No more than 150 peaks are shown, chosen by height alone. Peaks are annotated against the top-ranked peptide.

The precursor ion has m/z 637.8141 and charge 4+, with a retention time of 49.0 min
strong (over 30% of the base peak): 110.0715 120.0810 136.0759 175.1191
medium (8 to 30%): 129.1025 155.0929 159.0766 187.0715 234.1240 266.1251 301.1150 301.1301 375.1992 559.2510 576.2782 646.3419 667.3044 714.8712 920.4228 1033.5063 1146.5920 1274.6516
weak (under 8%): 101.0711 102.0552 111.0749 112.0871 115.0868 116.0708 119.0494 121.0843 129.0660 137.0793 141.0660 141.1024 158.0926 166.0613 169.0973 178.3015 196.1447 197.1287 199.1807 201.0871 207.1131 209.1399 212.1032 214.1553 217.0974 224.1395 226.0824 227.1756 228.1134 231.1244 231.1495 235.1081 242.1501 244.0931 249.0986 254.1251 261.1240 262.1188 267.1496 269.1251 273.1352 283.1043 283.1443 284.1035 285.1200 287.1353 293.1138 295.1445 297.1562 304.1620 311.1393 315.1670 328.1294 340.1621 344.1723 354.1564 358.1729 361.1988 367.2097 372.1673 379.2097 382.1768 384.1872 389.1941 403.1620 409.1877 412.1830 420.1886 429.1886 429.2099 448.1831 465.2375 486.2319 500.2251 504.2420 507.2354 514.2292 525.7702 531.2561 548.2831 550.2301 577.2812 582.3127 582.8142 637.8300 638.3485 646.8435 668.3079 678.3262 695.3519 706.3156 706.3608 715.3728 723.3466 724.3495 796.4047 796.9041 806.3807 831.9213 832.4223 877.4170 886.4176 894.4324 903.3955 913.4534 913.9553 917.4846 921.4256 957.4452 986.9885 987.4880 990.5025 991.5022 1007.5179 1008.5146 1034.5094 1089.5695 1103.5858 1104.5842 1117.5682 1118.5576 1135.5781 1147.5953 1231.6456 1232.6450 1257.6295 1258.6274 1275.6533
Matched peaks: 175.1191 y1, 304.1620 y2, 375.1992 y3, 504.2420 y4, 667.3044 y5, 525.7702 y8++, 582.3127 y9++, 646.3419 y10++, 714.8712 y11++, 796.4047 y12++, 831.9213 y13++, 913.4534 y14++, 986.9885 y15++, 315.1670 b3, 429.2099 b4, 576.2782 b5, 723.3466 b6, 886.4176 b7, 957.4452 b8, 158.0926 y1-NH3, 287.1353 y2-NH3, 358.1729 y3-NH3, 486.2319 y4-H2O, 806.3807 y6-NH3, 920.4228 y7-NH3, 1033.5063 y8-NH3, 1146.5920 y9-NH3, 1274.6516 y10-NH3, 706.3608 y11-NH3++, 169.0973 b2-NH3, 297.1562 b3-H2O, 412.1830 b4-NH3, 559.2510 b5-NH3, 706.3156 b6-NH3, 548.2831 a5, 695.3519 a6, 159.0766 int(GE-CO), 187.0715 int(GE), 199.1807 int(LL-CO), 201.0871 int(EA), 207.1131 int(YA-CO), 214.1553 int(QL-CO), 226.0824 int(EN-H2O), 227.1756 int(LL), 234.1240 int(NF-CO), 235.1081 int(YA), 242.1501 int(QL), 244.0931 int(EN), 262.1188 int(NF), 266.1251 int(HQ), 267.1496 int(FF-CO), 273.1352 int(YH-CO), 283.1043 int(GEN-H2O), 283.1443 int(FY-CO), 293.1138 int(YE), 295.1445 int(FF), 301.1150 int(GEN), 301.1301 int(YH), 311.1393 int(FY), 372.1673 int(AYH), 379.2097 int(HQL), 382.1768 int(FYA), 409.1877 int(NFF), 429.1886 int(YHQ), 448.1831 int(GENF), 500.2251 int(AYHQ), 101.0711 Imm-Q, 102.0552 Imm-E, 110.0715 Imm-H, 112.0871 Imm-R-NH3, 120.0810 Imm-F, 136.0759 Imm-Y, 111.0749 Imm-H 13C, 121.0843 Imm-F 13C, 137.0793 Imm-Y 13C, 577.2812 b5 13C, 582.8142 y9++ 13C, 646.8435 y10++ 13C, 668.3079 y5 13C, 715.3728 y11++ 13C, 724.3495 b6 13C, 796.9041 y12++ 13C, 832.4223 y13++ 13C, 913.9553 y14++ 13C, 921.4256 y7-NH3 13C, 987.4880 y15++ 13C, 1034.5094 y8-NH3 13C, 1147.5953 y9-NH3 13C, 1275.6533 y10-NH3 13C
Putative IDs:
#1 KGENFFYAYHQLLNRYEAER: 99%
Theoretical neutral mass: 2547.2295 Da
Precursor mass error: -0.9 ppm
Intensity explained: 77%
Backbone bonds with an ion: 15 of 19
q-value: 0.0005

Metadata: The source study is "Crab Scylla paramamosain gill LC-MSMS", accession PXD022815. Origin (species): Scylla paramamosain. For digestion, trypsin was used. Fragmentation was carried out by HCD, with Orbitrap Fusion Lumos as the instrument.